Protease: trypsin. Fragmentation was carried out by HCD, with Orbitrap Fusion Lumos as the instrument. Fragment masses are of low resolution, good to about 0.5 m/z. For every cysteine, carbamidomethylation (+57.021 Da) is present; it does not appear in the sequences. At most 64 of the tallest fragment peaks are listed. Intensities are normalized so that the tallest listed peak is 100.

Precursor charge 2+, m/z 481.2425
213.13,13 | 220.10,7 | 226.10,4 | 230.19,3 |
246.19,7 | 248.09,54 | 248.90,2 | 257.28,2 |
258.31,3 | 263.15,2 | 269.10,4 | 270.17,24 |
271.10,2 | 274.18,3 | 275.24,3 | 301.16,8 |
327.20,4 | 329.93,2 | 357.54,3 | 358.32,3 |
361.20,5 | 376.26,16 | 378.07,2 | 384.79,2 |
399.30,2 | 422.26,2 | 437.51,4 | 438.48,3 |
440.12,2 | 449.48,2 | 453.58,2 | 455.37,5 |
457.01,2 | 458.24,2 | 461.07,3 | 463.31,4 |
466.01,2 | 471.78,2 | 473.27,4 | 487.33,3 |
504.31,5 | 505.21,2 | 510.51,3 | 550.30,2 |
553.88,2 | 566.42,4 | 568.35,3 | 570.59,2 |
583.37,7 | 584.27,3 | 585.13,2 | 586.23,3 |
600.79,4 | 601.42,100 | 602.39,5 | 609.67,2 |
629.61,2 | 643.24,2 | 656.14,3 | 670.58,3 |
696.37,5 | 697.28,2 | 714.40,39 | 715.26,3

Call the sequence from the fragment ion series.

Precursor at m/z 481.2425 and 2+, hence neutral mass 960.470 Da.

y ions: C-terminus first, starting mass water plus a proton (19.018):
y2 275.24: +256.22 = perhaps K/Q + K/Q
y3 376.26: +101.02 = T
y4 504.31: +128.05 = K/Q
y5 601.42: +97.11 = P
y6 714.40: +112.98 = L/I
The gap from the last y ion to the whole peptide (MH+) is 247.08, which corresponds to a gap, perhaps C(+57.02) + S

b series, read from the N-terminus, beginning at a proton (1.007):
b2 248.09: +247.08 = a gap, perhaps C(+57.02) + S
b3 361.20: +113.11 = L/I
b4 458.24: +97.04 = P
b5 586.23: +127.99 = K/Q
(MH+ - H2O) less the final b ion: 357.24 = an unassigned stretch

What the steps support is {247.08}LP(K/Q)T{256.22}; they leave the rest open. Leu and Ile weigh the same, so both are written L.

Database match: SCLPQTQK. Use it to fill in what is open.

247.08: SC(cam), 247.063 by calculation
256.22: QK, 256.154 by calculation
Total: 960.470 Da calculated, 960.470 Da from the precursor.

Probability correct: 99%
Explained peaks: y2 (275.24), y3 (376.26), y4 (504.31), y5 (601.42), y5^2+ (301.16), y6 (714.40), b2 (248.09), b3 (361.20), b4 (458.24), b5 (586.23), y4-NH3 (487.33), y5-H2O (583.37), b5-H2O (568.35), a2 (220.10), y5 isotope (602.39), y6 isotope (715.26)